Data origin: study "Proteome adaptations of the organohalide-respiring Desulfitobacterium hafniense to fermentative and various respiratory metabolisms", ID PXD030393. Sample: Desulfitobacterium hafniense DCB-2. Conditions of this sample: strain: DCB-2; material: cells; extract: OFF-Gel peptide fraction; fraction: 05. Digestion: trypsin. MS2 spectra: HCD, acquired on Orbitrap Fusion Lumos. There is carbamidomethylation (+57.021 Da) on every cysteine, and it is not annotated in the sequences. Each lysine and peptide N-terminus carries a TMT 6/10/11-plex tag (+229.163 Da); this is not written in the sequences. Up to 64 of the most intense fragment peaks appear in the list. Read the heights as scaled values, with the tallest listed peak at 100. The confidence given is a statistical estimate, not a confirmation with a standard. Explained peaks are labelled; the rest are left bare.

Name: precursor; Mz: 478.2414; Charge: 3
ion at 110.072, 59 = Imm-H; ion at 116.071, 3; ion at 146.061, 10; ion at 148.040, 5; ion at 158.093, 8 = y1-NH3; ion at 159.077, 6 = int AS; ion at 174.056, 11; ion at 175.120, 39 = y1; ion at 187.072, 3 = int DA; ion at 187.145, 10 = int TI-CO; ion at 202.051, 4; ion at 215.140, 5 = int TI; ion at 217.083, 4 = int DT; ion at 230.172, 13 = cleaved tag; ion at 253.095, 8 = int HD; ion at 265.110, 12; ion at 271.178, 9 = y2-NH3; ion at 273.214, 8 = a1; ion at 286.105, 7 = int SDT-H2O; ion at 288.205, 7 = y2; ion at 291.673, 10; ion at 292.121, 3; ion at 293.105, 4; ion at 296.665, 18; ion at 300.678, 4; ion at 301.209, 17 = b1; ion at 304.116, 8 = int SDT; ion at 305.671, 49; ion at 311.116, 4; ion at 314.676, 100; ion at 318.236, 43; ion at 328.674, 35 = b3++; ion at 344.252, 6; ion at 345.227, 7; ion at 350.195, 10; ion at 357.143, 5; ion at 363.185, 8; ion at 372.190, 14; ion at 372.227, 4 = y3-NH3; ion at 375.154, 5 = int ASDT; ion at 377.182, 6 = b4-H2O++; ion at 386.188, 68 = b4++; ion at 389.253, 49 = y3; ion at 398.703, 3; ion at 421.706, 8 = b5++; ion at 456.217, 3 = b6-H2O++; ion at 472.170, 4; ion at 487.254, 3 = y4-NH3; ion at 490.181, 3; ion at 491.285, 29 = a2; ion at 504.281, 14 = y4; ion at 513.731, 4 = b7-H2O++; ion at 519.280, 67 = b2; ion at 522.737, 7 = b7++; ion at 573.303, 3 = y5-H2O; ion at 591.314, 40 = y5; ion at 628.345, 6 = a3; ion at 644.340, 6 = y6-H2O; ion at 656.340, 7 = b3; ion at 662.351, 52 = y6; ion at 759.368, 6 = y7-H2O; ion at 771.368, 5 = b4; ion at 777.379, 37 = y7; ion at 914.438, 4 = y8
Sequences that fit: {"AW[Dioxidation]HDASDTIR": "probable"}
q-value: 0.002
Protein: Alkyl hydroperoxide reductase C (Dhaf_0476, B8FTZ4)
Location: 81-90
Organism: Desulfitobacterium hafniense
Precursor neutral mass: 1431.702 Da
Residues whose order the peaks leave open: none